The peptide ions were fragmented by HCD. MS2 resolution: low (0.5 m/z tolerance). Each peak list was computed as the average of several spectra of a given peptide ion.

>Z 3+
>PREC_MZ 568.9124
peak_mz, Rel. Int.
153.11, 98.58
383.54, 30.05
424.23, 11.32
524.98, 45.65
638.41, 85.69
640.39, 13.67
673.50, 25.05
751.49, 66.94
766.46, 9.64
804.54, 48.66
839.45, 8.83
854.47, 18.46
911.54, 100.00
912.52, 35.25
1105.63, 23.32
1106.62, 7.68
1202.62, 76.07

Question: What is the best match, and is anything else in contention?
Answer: PMNC[+57.0215]PGHC[+57.0215]LMFANR
Confidence: 0.99

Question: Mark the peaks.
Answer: y8 2+ 524.98; y5 638.41; b6-NH3 640.39; b11 2+ 673.50; y6 751.49; y13 2+ 804.54; y7 911.54; y7 13C 912.52; y9 1105.63; y9 13C 1106.62; y10 1202.62

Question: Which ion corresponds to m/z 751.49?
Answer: What appears at m/z 751.49 is y6, namely the last 6 residues (LMFANR), charge 1+.